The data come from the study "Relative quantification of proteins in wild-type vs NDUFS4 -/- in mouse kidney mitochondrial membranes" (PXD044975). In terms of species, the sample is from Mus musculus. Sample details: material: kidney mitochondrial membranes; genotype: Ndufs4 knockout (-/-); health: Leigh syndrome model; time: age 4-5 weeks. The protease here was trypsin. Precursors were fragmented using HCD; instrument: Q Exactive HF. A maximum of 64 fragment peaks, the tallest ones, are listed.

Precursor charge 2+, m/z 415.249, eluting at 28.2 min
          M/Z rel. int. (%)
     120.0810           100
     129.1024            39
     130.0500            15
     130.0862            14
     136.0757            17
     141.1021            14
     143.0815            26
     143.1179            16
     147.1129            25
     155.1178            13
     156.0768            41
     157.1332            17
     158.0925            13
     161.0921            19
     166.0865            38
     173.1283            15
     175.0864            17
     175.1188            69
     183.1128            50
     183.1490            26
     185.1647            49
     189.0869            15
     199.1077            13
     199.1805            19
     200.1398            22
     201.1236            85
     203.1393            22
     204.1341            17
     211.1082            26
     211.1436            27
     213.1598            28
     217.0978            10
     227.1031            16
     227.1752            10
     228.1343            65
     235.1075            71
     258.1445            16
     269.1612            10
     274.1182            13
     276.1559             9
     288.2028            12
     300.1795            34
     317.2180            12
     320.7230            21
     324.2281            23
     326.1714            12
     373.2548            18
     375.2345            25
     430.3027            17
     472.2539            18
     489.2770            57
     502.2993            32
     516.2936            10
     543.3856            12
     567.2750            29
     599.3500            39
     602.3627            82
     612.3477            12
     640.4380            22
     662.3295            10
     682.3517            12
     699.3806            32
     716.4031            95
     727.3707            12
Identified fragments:
ion	m/z
y1 +R	175.12
y2 +L	288.20
y3 +S	375.23
y4 +N	489.28
y5 +I	602.36
y6 +N	716.40
b2 +IN	228.13
y1-NH3	158.09
y4-NH3	472.25
y6-NH3	699.38
b2-NH3	211.11
a2	200.14
Candidates:
  ININSLR | firm
Elemental formula: C35H64N12O11; Matched intensity: 29%; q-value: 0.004; Protein match: Argininosuccinate synthase (Ass1, P16460); Position in protein: 392-398; Taxon: Mus musculus; Neutral mass: 828.483 Da; Termini: one end was not made by the enzyme; Order taken from the database: none